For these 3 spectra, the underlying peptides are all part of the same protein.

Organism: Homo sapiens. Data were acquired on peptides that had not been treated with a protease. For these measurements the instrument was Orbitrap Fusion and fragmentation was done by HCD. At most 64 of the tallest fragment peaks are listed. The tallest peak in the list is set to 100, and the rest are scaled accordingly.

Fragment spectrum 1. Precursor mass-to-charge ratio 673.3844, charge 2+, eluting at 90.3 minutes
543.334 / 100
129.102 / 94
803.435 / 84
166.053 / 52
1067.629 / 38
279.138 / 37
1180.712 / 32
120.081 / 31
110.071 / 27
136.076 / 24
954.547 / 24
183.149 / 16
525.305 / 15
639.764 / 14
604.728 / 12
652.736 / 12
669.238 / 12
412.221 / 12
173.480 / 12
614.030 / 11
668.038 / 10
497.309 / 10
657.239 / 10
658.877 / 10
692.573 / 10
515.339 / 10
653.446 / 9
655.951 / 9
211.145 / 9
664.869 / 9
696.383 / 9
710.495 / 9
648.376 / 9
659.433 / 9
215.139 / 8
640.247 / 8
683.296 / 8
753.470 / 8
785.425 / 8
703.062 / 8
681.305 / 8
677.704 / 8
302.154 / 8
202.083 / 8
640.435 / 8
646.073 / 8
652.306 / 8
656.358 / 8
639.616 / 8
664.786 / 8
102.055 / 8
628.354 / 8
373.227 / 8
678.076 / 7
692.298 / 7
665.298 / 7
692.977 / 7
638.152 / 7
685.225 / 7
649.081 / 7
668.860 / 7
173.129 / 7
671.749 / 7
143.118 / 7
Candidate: KMLGIPISNILM[Oxidation] (confidence 99%)
Peak labels: 166.05 -> y1 | 279.14 -> y2 | 803.44 -> y7 | 373.23 -> b3 | 543.33 -> b5 | 753.47 -> b7 | 954.55 -> b9 | 1067.63 -> b10 | 1180.71 -> b11 | 102.06 -> y1-CH4SO | 215.14 -> y2-CH4SO | 785.43 -> y7-H2O | 515.34 -> a5 | 664.87 -> precursor-NH3++ | 183.15 -> internal-IP-CO | 202.08 -> internal-SN | 211.15 -> internal-IP | 302.15 -> internal-MLG | 412.22 -> internal-PISN | 525.31 -> internal-PISNI

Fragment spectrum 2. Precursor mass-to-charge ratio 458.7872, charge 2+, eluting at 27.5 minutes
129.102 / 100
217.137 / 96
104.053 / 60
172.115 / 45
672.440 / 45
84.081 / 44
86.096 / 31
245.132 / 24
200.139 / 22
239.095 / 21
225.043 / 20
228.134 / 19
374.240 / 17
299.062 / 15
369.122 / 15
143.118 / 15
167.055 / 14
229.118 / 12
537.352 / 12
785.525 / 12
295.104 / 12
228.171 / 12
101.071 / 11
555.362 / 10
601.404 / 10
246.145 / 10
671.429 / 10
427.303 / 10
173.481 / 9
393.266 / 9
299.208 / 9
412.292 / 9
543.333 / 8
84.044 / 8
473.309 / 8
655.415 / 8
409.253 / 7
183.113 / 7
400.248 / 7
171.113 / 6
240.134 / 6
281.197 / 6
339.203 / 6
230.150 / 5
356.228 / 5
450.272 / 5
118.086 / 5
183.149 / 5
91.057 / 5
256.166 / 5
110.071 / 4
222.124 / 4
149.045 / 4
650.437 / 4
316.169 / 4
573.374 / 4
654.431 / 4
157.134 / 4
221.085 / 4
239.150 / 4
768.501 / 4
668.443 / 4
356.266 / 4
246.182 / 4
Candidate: MLAKVKQV (confidence 99%)
Peak labels: 118.09 -> y1 | 246.15 -> y2 | 374.24 -> y3 | 473.31 -> y4 | 601.40 -> y5 | 672.44 -> y6 | 785.53 -> y7 | 393.27 -> y7++ | 245.13 -> b2 | 316.17 -> b3 | 543.33 -> b5 | 671.43 -> b6 | 400.25 -> b7++ | 228.13 -> y2-H2O | 229.12 -> y2-NH3 | 356.23 -> y3-H2O | 655.42 -> y6-NH3 | 768.50 -> y7-NH3 | 217.14 -> a2 | 450.27 -> precursor-NH3++ | 200.14 -> internal-AK | 228.17 -> internal-KV | 299.21 -> internal-AKV | 356.27 -> internal-KVK | 412.29 -> internal-LAKV | 427.30 -> internal-AKVK | 84.04 -> immonium Q-NH3 | 84.08 -> immonium K-NH3 | 86.10 -> immonium L/I | 101.07 -> immonium Q | 104.05 -> immonium M

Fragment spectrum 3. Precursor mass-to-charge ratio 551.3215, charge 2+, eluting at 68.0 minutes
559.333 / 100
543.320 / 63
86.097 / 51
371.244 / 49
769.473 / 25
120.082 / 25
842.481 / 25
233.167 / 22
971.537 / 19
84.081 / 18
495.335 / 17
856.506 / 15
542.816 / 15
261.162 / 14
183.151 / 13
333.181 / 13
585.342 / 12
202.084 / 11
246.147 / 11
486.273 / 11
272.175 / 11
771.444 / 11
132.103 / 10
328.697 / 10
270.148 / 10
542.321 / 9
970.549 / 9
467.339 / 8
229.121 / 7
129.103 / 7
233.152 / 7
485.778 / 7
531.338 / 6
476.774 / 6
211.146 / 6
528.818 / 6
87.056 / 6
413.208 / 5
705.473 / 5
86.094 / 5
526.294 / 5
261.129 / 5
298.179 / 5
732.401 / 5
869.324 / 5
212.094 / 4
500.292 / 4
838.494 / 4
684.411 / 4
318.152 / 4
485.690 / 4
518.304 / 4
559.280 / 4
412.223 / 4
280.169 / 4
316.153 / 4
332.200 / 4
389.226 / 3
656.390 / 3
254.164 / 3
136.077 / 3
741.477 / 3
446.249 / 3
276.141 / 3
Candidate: KM[Oxidation]LGIPISNI (confidence 99%)
Peak labels: 132.10 -> y1 | 246.15 -> y2 | 333.18 -> y3 | 543.32 -> y5 | 276.14 -> b2 | 389.23 -> b3 | 446.25 -> b4 | 559.33 -> b5 | 280.17 -> b5++ | 656.39 -> b6 | 328.70 -> b6++ | 769.47 -> b7 | 856.51 -> b8 | 970.55 -> b9 | 485.78 -> b9++ | 229.12 -> y2-NH3 | 316.15 -> y3-NH3 | 526.29 -> y5-NH3 | 495.34 -> b5-CH4SO | 705.47 -> b7-CH4SO | 838.49 -> b8-H2O | 476.77 -> b9-H2O++ | 531.34 -> a5 | 741.48 -> a7 | 542.32 -> precursor-H2O++ | 542.82 -> precursor-NH3++ | 183.15 -> internal-IP-CO | 202.08 -> internal-SN | 211.15 -> internal-IP | 261.13 -> internal-M[Oxidation]L | 298.18 -> internal-PIS | 318.15 -> internal-M[Oxidation]LG | 412.22 -> internal-PISN | 84.08 -> immonium K-NH3 | 86.10 -> immonium L/I | 87.06 -> immonium N
Likely interfering peptide: FLASVVDPRV, charge 2, m/z 551.82; its peaks: 261.16 -> b2 | 332.20 -> b3 | 371.24 -> y3 | 486.27 -> y4 | 518.30 -> b5 | 585.34 -> y5 | 684.41 -> y6 | 732.40 -> b7 | 771.44 -> y7 | 842.48 -> y8

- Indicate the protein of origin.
  Interferon-induced protein 44-like (IFI44L, Q53G44).

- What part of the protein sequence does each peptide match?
  MLAKVKQV (335-342), KMLGIPISNI (389-398), KMLGIPISNILM (389-400).

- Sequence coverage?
  4% of the protein: 20 of 452 residues.